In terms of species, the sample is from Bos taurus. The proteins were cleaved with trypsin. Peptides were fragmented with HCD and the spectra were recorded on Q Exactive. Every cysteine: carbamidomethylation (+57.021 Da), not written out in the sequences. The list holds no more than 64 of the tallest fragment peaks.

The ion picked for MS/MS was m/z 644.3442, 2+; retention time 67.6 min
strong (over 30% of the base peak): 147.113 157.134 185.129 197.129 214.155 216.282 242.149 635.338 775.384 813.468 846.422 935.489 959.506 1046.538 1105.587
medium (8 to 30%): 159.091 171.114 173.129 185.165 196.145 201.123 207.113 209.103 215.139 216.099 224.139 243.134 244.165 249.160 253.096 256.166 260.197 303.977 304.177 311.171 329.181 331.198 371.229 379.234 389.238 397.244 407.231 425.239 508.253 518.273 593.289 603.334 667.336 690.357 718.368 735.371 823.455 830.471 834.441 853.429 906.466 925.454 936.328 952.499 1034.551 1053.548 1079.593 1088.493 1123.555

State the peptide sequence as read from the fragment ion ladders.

Since the precursor at m/z 644.3442 has charge 2+, its neutral mass is 1286.674 Da.

y ions: C-terminus first, starting mass water plus a proton (19.018):
y1 147.113: +128.095 = K
y2 260.197: +113.084 = L/I
y3 389.238: +129.041 = E
y5 603.334: +214.096 = possibly D + V (order not shown)
y6 718.368: +115.034 = D
y7 775.384: +57.016 = G
y8 846.422: +71.038 = A
y9 959.506: +113.084 = L/I
y10 1046.538: +87.032 = S
Step from the final y ion to the whole peptide (MH+): 241.14 = possibly L/I + Q (order not shown)

b-ion series, N-terminus onward, starting at 1.007 (a proton):
b2 242.149: +241.142 = possibly L/I + Q (order not shown)
b3 329.181: +87.032 = S

Putting the steps together: [gap 241.142]SLAGD[gap 214.096]ELK. This is not a full sequence. Leu and Ile weigh the same, so both are written L.

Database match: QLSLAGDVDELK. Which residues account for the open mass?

The gap of 241.142 is QL, calculated 241.143.
The gap of 214.096 is VD, calculated 214.095.
Peptide mass: 1286.672 Da (calculated).

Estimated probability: 0.99
Ions assigned: 147.11 (y1), 260.20 (y2), 389.24 (y3), 603.33 (y5), 718.37 (y6), 775.38 (y7), 846.42 (y8), 959.51 (y9), 1046.54 (y10), 242.15 (b2), 329.18 (b3), 371.23 (y3-H2O), 224.14 (b2-H2O), 311.17 (b3-H2O), 425.24 (b4-NH3), 667.34 (b7-H2O), 1123.56 (b11-H2O), 214.16 (a2), 635.34 (precursor-H2O++), 157.13 (internal LA-CO), 173.13 (internal LS-CO), 185.13 (internal LA), 201.12 (internal LS), 215.14 (internal EL-CO), 243.13 (internal EL)